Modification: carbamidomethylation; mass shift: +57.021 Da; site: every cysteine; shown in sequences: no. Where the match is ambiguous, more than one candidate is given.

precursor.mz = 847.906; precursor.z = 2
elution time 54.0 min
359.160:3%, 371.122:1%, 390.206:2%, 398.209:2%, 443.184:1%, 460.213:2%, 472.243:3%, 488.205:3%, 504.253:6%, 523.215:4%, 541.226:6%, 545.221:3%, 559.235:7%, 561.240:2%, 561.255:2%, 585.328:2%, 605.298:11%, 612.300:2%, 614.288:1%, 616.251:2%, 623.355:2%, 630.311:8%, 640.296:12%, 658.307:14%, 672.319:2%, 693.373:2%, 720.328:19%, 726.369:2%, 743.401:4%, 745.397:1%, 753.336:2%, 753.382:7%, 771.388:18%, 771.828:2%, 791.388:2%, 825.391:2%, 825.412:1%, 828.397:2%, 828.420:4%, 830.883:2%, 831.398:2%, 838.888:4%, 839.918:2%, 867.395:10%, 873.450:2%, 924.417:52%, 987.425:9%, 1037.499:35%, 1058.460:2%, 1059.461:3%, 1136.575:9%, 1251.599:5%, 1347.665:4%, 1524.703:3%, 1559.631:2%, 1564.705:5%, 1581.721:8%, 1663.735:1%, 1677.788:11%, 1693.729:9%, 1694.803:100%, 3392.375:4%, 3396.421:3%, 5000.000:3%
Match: LGEGSDVLGFDTNQSR
Conf.: 0.99
Elemental formula: C70H111N21O28
Monoisotopic mass: 1693.7907 Da
Intensity explained: 74%
Measured neutral mass: 1693.797 Da
Order not fixed by the main ion series: E3-S5, Q14-R16
Fragment matches:
| m/z | ion |
|---|---|
| 390.206 | y(3)+ |
| 504.253 | y(4)+ |
| 541.226 | b(6)-H2O+ |
| 559.235 | b(6)+ |
| 605.298 | y(5)+ |
| 630.311 | a(7)+ |
| 640.296 | b(7)-H2O+ |
| 658.307 | b(7)+ |
| 720.328 | y(6)+ |
| 753.382 | b(8)-H2O+ |
| 771.388 | b(8)+ |
| 828.420 | b(9)+ |
| 838.888 | p-H2O++ |
| 867.395 | y(7)+ |
| 924.417 | y(8)+ |
| 1037.499 | y(9)+ |
| 1136.575 | y(10)+ |
| 1251.599 | y(11)+ |
| 1524.703 | y(14)+ |
| 1564.705 | y(15)-NH3+ |
| 1581.721 | y(15)+ |
| 1694.803 | p+ |

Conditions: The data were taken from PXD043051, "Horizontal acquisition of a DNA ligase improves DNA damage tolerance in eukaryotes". The origin of the sample is Adineta vaga. Protease: trypsin. Tandem mass spectra were obtained on timsTOF Pro.